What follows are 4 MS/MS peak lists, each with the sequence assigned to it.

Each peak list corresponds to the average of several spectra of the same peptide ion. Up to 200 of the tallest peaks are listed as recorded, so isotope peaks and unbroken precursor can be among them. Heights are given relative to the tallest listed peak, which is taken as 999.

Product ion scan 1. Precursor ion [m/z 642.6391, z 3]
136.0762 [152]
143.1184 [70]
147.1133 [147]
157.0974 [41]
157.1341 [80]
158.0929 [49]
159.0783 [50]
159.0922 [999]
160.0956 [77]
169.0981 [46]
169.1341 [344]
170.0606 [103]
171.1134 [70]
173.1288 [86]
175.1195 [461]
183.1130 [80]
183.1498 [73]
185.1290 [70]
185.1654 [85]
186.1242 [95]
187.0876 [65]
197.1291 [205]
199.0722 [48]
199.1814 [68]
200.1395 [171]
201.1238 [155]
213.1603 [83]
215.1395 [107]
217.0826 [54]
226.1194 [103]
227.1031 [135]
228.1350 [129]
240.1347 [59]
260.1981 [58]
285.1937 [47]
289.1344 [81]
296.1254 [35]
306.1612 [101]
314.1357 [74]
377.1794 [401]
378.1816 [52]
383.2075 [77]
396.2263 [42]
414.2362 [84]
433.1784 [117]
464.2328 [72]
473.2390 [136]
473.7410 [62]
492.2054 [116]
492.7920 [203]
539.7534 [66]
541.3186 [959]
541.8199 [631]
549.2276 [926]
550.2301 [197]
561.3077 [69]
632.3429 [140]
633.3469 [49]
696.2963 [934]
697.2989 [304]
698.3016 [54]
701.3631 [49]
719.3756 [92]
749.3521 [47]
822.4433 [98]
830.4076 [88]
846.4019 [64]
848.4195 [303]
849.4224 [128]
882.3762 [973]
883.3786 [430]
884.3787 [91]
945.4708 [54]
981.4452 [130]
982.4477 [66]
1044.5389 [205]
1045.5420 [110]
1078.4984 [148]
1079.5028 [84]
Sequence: VGKEFASEPVWFGDSDR
Est. probability: 99%
Cleavages seen: 14 of 16
Assigned peaks: 159.0922 (immonium W); 882.3762 (y7); 696.2963 (y6); 549.2276 (y5); 175.1195 (y1); 883.3786 (y7 isotope); 377.1794 (y3); 169.1341 (internal PV-CO); 697.2989 (y6 isotope); 848.4195 (b8); 197.1291 (internal PV); 1044.5389 (b10); 550.2301 (y5 isotope); 1078.4984 (y9); 632.3429 (b6); 473.2390 (b9²⁺); 227.1031 (internal EP); 981.4452 (y8); 849.4224 (b8 isotope); 433.1784 (y7-NH3²⁺); 492.2054 (y4); 1045.5420 (b10 isotope); 186.1242 (internal GK); 719.3756 (b7); 884.3787 (y7 2nd isotope); 830.4076 (b8-H2O); 1079.5028 (y9 isotope); 414.2362 (b4); 160.0956 (immonium W isotope); 383.2075 (internal PVW); 314.1357 (internal SEP); 464.2328 (b9-H2O²⁺); 561.3077 (b5); 982.4477 (y8 isotope); 539.7534 (y9²⁺); 473.7410 (b9²⁺ isotope); 945.4708 (b9); 698.3016 (y6 2nd isotope); 217.0826 (internal SE); 378.1816 (y3 isotope); 159.0783 (internal AS); 158.0929 (y1-NH3); 701.3631 (b7-H2O); 633.3469 (b6 isotope); 199.0722 (internal SE-H2O); 285.1937 (b3); 396.2263 (b4-H2O); 157.0974 (b2); 296.1254 (internal SEP-H2O)

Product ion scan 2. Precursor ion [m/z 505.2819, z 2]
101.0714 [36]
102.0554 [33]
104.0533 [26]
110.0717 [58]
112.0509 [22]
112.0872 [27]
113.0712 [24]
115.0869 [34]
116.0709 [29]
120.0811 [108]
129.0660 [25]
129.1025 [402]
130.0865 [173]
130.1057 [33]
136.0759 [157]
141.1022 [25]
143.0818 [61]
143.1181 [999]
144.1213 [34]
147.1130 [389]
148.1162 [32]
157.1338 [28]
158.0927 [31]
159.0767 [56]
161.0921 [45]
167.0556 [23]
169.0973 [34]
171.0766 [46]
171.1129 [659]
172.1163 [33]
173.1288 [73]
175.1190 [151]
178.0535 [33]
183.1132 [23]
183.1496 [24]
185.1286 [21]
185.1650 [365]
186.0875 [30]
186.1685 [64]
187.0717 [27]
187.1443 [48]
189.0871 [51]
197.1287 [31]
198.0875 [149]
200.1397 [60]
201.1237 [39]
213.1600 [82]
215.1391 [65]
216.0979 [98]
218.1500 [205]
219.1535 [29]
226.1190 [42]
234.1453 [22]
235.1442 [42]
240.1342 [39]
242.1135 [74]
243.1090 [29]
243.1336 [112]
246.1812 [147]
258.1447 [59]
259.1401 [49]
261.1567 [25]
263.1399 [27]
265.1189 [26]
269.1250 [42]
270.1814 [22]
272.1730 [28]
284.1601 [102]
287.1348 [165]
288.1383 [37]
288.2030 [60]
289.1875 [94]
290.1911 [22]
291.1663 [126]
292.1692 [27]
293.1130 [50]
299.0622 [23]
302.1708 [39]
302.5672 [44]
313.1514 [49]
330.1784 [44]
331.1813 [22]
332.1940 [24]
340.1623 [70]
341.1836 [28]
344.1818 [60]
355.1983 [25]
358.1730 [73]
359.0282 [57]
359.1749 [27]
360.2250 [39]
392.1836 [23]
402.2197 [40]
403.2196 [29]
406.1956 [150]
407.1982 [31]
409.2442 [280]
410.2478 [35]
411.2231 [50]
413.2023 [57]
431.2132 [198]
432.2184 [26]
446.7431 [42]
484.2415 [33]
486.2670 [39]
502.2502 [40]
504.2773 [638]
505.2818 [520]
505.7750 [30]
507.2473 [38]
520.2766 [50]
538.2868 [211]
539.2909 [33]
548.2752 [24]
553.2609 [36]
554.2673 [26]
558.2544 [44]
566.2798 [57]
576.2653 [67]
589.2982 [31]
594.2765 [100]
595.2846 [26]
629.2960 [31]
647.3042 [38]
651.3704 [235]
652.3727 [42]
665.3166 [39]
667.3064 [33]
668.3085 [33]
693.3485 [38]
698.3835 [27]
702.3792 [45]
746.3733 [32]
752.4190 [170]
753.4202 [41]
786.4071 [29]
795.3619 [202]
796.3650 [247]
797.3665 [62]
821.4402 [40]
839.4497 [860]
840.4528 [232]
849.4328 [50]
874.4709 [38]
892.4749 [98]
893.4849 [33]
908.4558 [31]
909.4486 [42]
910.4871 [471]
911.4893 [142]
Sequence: VASTLEYVK
Est. probability: 99%
Cleavages seen: 8 of 8
Assigned peaks: 143.1181 (a2); 839.4497 (y7); 171.1129 (b2); 505.2818 (precursor²⁺); 910.4871 (y8); 129.1025 (y1-H2O); 147.1130 (y1); 409.2442 (y3); 651.3704 (y5); 840.4528 (y7 isotope); 538.2868 (y4); 431.2132 (internal STLE); 130.0865 (y1-NH3); 752.4190 (y6); 136.0759 (immonium Y); 406.1956 (internal LEY); 246.1812 (y2); 911.4893 (y8 isotope); 243.1336 (internal LE); 284.1601 (internal STL-H2O); 892.4749 (y8-H2O); 215.1391 (internal TL); 344.1818 (internal TLE); 258.1447 (b3); 159.0767 (internal AS); 189.0871 (internal ST); 411.2231 (y7-H2O²⁺); 520.2766 (y4-H2O); 293.1130 (internal EY); 187.1443 (internal TL-CO); 171.0766 (internal ST-H2O); 161.0921 (internal ST-CO); 652.3727 (y5 isotope); 235.1442 (internal YV-CO); 446.7431 (y8-H2O²⁺); 753.4202 (y6 isotope); 821.4402 (y7-H2O); 302.1708 (internal STL); 240.1342 (b3-H2O); 507.2473 (internal TLEY); 410.2478 (y3 isotope); 144.1213 (a2 isotope); 172.1163 (b2 isotope); 102.0554 (immonium E); 539.2909 (y4 isotope); 130.1057 (y1-H2O isotope); 893.4849 (y8-H2O isotope); 148.1162 (y1 isotope); 746.3733 (b7-H2O); 197.1287 (internal TL-H2O); 407.1982 (internal LEY isotope); 505.7750 (precursor²⁺ isotope); 341.1836 (b4-H2O); 263.1399 (internal YV); 265.1189 (internal EY-CO); 432.2184 (internal STLE isotope); 392.1836 (internal EYV)

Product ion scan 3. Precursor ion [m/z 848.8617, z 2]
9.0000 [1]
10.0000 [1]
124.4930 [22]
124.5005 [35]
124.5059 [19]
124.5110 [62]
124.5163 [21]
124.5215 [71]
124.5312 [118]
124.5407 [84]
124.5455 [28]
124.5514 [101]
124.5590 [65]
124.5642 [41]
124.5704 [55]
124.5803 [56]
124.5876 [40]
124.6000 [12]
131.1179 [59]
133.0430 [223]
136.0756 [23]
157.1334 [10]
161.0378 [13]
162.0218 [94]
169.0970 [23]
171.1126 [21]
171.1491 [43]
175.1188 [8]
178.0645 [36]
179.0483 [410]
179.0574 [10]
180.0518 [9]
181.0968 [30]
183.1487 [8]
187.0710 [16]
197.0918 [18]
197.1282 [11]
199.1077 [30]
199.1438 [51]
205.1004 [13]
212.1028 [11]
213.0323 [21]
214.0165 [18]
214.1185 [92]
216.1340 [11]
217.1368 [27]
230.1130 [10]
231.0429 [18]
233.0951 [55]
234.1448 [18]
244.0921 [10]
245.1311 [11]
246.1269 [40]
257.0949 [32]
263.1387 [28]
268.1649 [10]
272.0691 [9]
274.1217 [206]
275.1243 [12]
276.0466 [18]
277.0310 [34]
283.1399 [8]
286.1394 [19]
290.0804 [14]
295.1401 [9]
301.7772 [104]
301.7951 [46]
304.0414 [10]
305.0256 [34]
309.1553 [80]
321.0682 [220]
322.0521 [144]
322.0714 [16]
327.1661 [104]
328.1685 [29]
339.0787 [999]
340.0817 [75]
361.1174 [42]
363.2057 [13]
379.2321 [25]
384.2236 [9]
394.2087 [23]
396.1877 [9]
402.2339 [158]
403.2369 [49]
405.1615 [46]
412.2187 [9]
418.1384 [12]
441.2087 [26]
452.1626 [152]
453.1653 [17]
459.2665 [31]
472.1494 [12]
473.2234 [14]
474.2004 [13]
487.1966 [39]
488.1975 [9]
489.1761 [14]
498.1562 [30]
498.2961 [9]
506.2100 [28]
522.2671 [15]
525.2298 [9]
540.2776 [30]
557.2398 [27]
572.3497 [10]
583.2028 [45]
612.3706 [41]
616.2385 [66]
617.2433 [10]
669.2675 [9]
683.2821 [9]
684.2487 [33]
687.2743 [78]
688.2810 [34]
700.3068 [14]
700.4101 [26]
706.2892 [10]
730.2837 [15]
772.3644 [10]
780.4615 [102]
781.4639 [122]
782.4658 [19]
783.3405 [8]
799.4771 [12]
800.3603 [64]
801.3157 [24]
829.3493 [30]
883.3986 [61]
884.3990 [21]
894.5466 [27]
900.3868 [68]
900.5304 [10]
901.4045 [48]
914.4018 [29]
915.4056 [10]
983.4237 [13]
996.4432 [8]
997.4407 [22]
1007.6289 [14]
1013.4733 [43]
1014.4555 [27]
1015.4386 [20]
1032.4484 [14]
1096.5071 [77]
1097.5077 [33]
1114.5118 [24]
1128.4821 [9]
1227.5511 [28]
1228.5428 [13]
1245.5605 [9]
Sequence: VNPTQC[Carbamidomethyl]EALTMLC[Carbamidomethyl]C[Carbamidomethyl]
Est. probability: 99%
Cleavages seen: 11 of 13
Assigned peaks: 339.0787 (y2); 179.0483 (y1); 133.0430 (immonium C(cam)); 321.0682 (y2-H2O); 452.1626 (y3); 327.1661 (internal PTQ); 214.1185 (b2); 309.1553 (internal PTQ-H2O); 687.2743 (internal PTQC[Carbamidomethyl]EA); 1096.5071 (b10-H2O); 340.0817 (y2 isotope); 900.3868 (b8); 616.2385 (internal PTQC[Carbamidomethyl]E); 901.4045 (b8 isotope); 405.1615 (internal MLC[Carbamidomethyl]); 583.2028 (y4); 1013.4733 (b9); 361.1174 (internal C[Carbamidomethyl]EA); 487.1966 (internal PTQC[Carbamidomethyl]); 688.2810 (internal PTQC[Carbamidomethyl]EA isotope); 1097.5077 (b10-H2O isotope); 684.2487 (y5); 459.2665 (internal LTML); 829.3493 (b7); 540.2776 (b5); 328.1685 (internal PTQ isotope); 506.2100 (internal TMLC[Carbamidomethyl]); 1227.5511 (b11-H2O); 441.2087 (internal NPTQ); 1114.5118 (b10); 394.2087 (b4-H2O); 197.0918 (b2-NH3); 453.1653 (y3 isotope); 322.0714 (y2-H2O isotope); 522.2671 (b5-H2O); 700.3068 (b6); 489.1761 (internal QC[Carbamidomethyl]EA); 161.0378 (y1-H2O); 1228.5428 (b11-H2O isotope); 474.2004 (internal C[Carbamidomethyl]EAL); 418.1384 (internal QC[Carbamidomethyl]E); 617.2433 (internal PTQC[Carbamidomethyl]E isotope); 1245.5605 (b11); 384.2236 (a4); 180.0518 (y1 isotope); 488.1975 (internal PTQC[Carbamidomethyl] isotope); 683.2821 (b6-NH3); 412.2187 (b4); 996.4432 (b9-NH3)

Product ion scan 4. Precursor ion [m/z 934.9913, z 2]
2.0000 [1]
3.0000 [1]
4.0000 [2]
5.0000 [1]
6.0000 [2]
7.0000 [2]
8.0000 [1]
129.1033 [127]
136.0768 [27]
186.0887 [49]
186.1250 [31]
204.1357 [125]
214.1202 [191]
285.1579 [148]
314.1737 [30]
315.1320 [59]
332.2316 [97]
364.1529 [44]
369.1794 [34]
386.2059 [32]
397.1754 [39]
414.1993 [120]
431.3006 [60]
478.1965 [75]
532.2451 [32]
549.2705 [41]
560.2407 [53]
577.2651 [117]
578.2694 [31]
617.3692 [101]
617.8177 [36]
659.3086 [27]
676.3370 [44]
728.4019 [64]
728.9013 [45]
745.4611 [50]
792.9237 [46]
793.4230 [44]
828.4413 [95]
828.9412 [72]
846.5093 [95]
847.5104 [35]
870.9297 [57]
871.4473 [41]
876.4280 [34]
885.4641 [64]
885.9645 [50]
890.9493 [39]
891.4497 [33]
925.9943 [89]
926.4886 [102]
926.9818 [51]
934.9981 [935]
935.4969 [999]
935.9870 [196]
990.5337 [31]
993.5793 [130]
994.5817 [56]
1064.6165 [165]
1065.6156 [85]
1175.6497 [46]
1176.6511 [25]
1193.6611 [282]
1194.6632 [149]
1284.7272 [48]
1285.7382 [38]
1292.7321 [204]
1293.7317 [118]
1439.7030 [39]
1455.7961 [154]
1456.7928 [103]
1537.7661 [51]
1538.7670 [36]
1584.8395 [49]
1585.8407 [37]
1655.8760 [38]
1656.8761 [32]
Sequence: VNAEYVEAFTKGEVKGK
Est. probability: 99%
Cleavages seen: 14 of 16
Assigned peaks: 935.4969 (precursor²⁺ isotope); 934.9981 (precursor²⁺); 1193.6611 (y11); 1292.7321 (y12); 935.9870 (precursor²⁺ 2nd isotope); 214.1202 (b2); 1064.6165 (y10); 1455.7961 (y13); 1194.6632 (y11 isotope); 285.1579 (b3); 993.5793 (y9); 129.1033 (y1-H2O); 204.1357 (y2); 414.1993 (b4); 1293.7317 (y12 isotope); 577.2651 (b5); 1456.7928 (y13 isotope); 926.4886 (precursor-H2O²⁺ isotope); 617.3692 (y6); 332.2316 (y3); 846.5093 (y8); 828.4413 (y15²⁺); 925.9943 (precursor-H2O²⁺); 1065.6156 (y10 isotope); 478.1965 (internal NAEY); 828.9412 (y15²⁺ isotope); 728.4019 (y13²⁺); 885.4641 (y16²⁺); 431.3006 (y4); 315.1320 (internal NAE); 994.5817 (y9 isotope); 560.2407 (b5-NH3); 1537.7661 (b14); 926.9818 (precursor-H2O²⁺ 2nd isotope); 745.4611 (y7); 885.9645 (y16²⁺ isotope); 1584.8395 (y14); 186.0887 (internal NA); 1175.6497 (y11-H2O); 792.9237 (y14²⁺); 728.9013 (y13²⁺ isotope); 676.3370 (b6); 364.1529 (internal AEY); 793.4230 (y14²⁺ isotope); 549.2705 (a5); 397.1754 (b4-NH3); 1655.8760 (y15); 1585.8407 (y14 isotope); 1538.7670 (b14 isotope); 617.8177 (b11-H2O²⁺); 847.5104 (y8 isotope); 386.2059 (a4); 1656.8761 (y15 isotope); 578.2694 (b5 isotope); 186.1250 (a2); 659.3086 (b6-NH3); 136.0768 (immonium Y); 1176.6511 (y11-H2O isotope)

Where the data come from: Taxonomy: Escherichia coli. Fragmentation | HCD.